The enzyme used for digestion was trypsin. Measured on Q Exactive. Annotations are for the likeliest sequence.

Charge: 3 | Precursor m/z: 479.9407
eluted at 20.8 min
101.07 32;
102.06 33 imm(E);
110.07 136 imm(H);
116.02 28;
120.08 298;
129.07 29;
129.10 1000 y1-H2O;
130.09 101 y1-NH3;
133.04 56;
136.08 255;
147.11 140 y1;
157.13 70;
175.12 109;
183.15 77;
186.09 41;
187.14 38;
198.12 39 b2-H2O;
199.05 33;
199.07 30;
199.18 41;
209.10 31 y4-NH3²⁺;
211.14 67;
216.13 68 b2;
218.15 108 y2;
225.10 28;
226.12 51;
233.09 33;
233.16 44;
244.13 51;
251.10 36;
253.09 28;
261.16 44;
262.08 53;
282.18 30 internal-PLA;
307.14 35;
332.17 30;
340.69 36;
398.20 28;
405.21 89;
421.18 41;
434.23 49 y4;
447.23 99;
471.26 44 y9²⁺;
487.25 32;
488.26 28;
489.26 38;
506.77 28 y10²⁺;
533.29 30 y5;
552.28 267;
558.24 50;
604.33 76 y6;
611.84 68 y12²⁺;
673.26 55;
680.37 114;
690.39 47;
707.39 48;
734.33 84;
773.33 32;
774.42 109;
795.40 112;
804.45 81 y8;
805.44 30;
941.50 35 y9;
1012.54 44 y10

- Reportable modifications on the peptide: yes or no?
  None to report.

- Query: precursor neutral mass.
  (m/z − 1.00728) × 3 = 1436.800 Da.

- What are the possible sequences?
  SKPLAHSIAVSEAK, 99%

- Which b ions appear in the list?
  b2.

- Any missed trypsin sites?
  None were missed.

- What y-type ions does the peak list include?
  y1, y2, y4, y5, y6, y8, y9, y10 and y12.

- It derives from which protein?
  long-chain-fatty-acid--CoA ligase (MEDL_45892, A0A8S3TI71), residues 140 to 153.